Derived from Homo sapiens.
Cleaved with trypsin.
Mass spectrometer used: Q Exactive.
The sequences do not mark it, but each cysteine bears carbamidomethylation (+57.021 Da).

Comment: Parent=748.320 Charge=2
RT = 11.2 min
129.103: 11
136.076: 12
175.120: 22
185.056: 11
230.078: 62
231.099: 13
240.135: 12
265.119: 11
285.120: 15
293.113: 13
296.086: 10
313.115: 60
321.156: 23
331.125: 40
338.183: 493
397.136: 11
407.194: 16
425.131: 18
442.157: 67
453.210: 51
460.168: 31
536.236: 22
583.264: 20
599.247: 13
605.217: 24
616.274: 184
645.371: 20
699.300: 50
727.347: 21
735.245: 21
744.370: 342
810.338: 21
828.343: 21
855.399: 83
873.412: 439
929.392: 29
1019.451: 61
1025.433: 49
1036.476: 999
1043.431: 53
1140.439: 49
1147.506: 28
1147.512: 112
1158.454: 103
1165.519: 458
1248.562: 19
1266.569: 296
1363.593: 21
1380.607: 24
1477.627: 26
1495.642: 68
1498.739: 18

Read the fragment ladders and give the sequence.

The precursor, m/z 748.320 with charge state 2+, has neutral mass 1494.625 Da.

y ions in order from the C-terminus, measured from water plus a proton (19.018):
y1 175.120: +156.102 = R
y2 338.183: +163.063 = Y
y3 453.210: +115.027 = D
y4 616.274: +163.064 = Y
y5 744.370: +128.096 = K
y6 873.412: +129.042 = E
y7 1036.476: +163.064 = Y
y8 1165.519: +129.043 = E
y9 1266.569: +101.050 = T
y10 1380.607: +114.038 = N
Gap between the last y ion and the whole peptide (MH+): 115.03 = D

Stepping through the b ions from the N-terminus, beginning from a proton (1.007):
b2 230.078: +229.071 = a gap consistent with D + N
b3 331.125: +101.047 = T
b4 460.168: +129.043 = E
b? 1043.431: +583.263 = a gap, left open
b? 1158.454: +115.023 = D
Last b ion to MH+ minus water: 319.17 = a gap consistent with R + Y

The matched peptide is DNTEYEKYDYR, calculated mass 1494.626 Da.

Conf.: 99%
Fragment assignments:
ion	m/z
y1	175.120
y2	338.183
y3	453.210
y4	616.274
y5	744.370
y6	873.412
y7	1036.476
y8	1165.519
y8²⁺	583.264
y9	1266.569
y10	1380.607
b2	230.078
b3	331.125
b4	460.168
b8	1043.431
b9	1158.454
y2-NH3	321.156
y4-NH3	599.247
y5-NH3	727.347
y6-H2O	855.399
y7-NH3	1019.451
y8-H2O	1147.506
y9-H2O	1248.562
y10-NH3	1363.593
b3-H2O	313.115
b4-H2O	442.157
b5-H2O	605.217
b6-NH3	735.245
b8-H2O	1025.433
prec	1495.642
internal-TE	231.099
internal-EY-CO	265.119
internal-EY	293.113
internal-KYD	407.194
internal-EKYD	536.236
imm. Y	136.076